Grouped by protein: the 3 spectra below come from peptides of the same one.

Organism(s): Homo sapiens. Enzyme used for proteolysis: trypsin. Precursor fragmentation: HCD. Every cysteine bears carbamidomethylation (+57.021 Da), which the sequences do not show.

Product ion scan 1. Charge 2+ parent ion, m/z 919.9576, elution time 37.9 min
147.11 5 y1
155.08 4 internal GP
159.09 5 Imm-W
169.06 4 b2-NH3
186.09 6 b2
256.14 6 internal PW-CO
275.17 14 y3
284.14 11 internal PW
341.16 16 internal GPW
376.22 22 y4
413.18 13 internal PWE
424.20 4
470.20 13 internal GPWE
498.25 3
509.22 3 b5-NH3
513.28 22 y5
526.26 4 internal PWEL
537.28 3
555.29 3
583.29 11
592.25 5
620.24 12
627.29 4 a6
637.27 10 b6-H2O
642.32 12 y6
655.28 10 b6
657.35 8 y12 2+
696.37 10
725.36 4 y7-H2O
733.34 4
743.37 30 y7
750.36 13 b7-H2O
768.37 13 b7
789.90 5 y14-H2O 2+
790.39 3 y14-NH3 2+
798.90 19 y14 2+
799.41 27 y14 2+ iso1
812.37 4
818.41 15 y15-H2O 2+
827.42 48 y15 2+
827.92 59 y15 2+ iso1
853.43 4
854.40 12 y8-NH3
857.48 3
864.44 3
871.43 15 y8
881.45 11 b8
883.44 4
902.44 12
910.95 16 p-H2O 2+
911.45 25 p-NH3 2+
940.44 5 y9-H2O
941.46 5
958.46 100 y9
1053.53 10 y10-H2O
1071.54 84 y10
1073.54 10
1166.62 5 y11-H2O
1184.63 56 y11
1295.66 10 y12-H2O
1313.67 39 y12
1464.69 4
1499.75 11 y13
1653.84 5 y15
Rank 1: GQGPWELLSQTEHTGAK
Match probability: 99%

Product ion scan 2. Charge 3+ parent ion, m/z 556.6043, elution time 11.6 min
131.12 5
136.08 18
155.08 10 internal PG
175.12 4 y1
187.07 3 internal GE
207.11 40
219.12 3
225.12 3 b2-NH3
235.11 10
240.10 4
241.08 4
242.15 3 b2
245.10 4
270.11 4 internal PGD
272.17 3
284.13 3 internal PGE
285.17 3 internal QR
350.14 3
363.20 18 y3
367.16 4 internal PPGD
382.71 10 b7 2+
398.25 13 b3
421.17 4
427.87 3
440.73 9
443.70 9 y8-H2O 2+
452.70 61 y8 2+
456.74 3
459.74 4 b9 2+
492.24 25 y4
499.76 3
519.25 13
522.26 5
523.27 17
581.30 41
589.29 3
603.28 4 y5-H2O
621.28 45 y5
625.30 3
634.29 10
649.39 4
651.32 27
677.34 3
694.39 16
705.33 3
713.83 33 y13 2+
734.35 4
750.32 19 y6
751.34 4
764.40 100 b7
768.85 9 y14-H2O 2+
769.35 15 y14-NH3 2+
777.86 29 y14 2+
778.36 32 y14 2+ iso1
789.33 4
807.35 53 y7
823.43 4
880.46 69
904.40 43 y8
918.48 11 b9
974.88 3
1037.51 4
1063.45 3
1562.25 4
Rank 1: IQRPPGDPGEEESTR
Match probability: 99%

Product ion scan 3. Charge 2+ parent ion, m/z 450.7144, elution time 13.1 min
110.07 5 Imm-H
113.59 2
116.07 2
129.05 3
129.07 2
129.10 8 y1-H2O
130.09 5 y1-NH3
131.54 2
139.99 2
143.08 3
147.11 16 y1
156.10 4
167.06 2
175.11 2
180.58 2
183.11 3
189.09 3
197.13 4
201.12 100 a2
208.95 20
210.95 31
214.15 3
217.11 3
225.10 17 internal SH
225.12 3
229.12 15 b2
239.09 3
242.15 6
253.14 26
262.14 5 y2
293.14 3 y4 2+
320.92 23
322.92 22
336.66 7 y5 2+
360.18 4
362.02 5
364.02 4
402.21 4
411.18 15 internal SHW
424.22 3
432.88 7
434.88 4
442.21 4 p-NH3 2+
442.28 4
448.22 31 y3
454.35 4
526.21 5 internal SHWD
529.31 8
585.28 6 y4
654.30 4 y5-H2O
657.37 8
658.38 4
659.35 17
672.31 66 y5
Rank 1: DISHWDK
Match probability: 98%

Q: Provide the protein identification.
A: Uncharacterized protein C8orf58 (C8orf58, Q8NAV2).

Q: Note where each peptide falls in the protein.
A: IQRPPGDPGEEESTR (214-228), GQGPWELLSQTEHTGAK (242-258), DISHWDK (295-301).

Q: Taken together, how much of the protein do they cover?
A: Coverage = 39/365 residues = 11%.